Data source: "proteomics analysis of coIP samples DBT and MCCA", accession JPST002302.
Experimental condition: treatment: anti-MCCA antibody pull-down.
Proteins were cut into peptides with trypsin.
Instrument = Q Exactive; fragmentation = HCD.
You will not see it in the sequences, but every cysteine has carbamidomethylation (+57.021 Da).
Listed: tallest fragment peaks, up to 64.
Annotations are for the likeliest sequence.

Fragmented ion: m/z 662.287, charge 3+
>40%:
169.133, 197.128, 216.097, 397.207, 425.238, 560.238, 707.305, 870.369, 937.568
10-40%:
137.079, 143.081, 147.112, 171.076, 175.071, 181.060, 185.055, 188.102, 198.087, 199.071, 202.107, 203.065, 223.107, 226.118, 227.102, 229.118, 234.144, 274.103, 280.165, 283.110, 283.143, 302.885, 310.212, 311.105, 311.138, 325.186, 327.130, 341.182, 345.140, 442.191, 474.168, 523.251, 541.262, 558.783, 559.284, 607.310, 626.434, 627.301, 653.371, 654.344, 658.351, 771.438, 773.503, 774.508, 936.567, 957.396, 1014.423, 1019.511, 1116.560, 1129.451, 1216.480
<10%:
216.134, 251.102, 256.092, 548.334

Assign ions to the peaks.
147.112 (y1) | 234.144 (y2) | 397.207 (y3) | 560.238 (y4) | 707.305 (y5) | 870.369 (y6) | 957.396 (y7) | 1014.423 (y8) | 1129.451 (y9) | 1216.480 (y10) | 216.097 (b2) | 345.140 (b3) | 442.191 (b4) | 541.262 (b5) | 654.344 (b6) | 216.134 (y2-H2O) | 198.087 (b2-H2O) | 199.071 (b2-NH3) | 327.130 (b3-H2O) | 523.251 (b5-H2O) | 188.102 (a2) | 169.133 (int. PV-CO) | 175.071 (int. DS-CO) | 185.055 (int. DS-H2O) | 197.128 (int. PV) | 203.065 (int. DS) | 223.107 (int. SY-CO) | 227.102 (int. EP) | 229.118 (int. LD) | 251.102 (int. SY) | 283.110 (int. FM(+31.99)-CO) | 283.143 (int. YF-CO) | 310.212 (int. PVL) | 311.105 (int. FM(+31.99)) | 311.138 (int. YF) | 425.238 (int. PVLD) | 474.168 (int. YFM(+31.99)) | 627.301 (int. PVLDSD)

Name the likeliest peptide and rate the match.
* NTEPVLDSDGSYFM(+31.99)YSK (confidence 0.90)